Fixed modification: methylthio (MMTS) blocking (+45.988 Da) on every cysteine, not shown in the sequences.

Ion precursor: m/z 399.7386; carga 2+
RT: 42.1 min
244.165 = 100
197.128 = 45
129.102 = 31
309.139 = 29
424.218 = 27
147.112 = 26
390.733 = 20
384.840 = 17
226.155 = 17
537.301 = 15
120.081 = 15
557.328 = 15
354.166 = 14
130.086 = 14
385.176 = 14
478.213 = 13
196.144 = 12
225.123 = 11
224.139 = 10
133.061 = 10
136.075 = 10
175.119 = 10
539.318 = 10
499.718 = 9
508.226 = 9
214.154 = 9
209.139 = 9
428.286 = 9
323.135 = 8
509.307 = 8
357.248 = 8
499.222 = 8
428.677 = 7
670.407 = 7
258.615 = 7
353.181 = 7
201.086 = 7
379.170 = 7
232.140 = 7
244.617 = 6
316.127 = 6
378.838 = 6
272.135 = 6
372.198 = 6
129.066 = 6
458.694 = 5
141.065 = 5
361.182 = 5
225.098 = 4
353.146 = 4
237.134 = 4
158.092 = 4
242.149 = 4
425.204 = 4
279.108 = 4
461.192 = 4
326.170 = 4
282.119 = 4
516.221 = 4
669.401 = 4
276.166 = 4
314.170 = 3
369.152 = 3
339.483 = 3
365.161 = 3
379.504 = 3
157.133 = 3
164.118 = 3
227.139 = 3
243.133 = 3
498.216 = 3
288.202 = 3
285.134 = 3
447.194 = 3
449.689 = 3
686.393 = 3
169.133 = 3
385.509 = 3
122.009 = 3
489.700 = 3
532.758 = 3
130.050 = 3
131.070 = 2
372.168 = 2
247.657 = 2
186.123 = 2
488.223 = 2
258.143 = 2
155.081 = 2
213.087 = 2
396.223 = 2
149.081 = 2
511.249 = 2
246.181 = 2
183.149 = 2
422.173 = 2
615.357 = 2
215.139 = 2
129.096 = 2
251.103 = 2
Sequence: QLEALPK - near certain
PTMs: none
Elemental formula: C36H63N9O11
Calculated monoisotopic mass: 797.4647 Da
Error: -2.6 ppm
Cleavages seen: 6 of 6
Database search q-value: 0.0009
Neutral mass: 797.463 Da
Order not shown by the fragments: none
Fragment annotation: 244.17 is y2, 129.10 is y1-18, 424.22 is b4-18, 147.11 is y1, 390.73 is parent-18^2, 226.16 is y2-18, 537.30 is b5-18, 557.33 is y5, 354.17 is b3-17, 130.09 is y1-17, 225.12 is b2-17, 224.14 is b2-18, 539.32 is y5-18, 214.15 is a2, 428.29 is y4, 357.25 is y3, 670.41 is y6, 353.18 is b3-18, 242.15 is b2, 425.20 is b4-17, 314.17 is LEA internal, 227.14 is y2-17

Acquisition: The sample was sourced from Marchantia polymorpha. Digestion was done with trypsin. The instrument in this experiment was Orbitrap Exploris 480; ions were fragmented by HCD.